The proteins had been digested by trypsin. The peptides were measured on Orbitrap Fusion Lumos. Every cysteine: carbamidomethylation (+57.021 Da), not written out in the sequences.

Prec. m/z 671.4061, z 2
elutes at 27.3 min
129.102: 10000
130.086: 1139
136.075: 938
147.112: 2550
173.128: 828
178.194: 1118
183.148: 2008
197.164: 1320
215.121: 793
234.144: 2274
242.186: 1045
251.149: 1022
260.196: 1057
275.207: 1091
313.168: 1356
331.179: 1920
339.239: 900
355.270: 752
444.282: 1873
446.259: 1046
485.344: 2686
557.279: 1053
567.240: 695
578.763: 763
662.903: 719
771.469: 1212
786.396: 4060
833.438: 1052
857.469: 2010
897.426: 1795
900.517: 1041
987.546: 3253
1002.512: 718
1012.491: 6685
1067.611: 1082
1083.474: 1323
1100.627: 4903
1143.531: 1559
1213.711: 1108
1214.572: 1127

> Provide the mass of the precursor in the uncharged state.
1340.798 Da. Working: subtract the proton mass 1.00728 from the m/z, then multiply by 2.

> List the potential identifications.
KLLSESAQPLKK
Posterior probability: 99%
Other candidates: none close

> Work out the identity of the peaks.
147.112 y1 | 275.207 y2 | 485.344 y4 | 771.469 y7 | 900.517 y8 | 987.546 y9 | 1100.627 y10 | 1213.711 y11 | 242.186 b2 | 355.270 b3 | 857.469 b8 | 1067.611 b10 | 129.102 y1-18 | 130.086 y1-17 | 339.239 internal-PLK

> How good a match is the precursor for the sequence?
We calculate m/z 671.4087, so the error is -3.8 ppm.

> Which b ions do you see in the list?
b2, b3, b8 and b10.

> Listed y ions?
y1, y2, y4, y7, y8, y9, y10 and y11.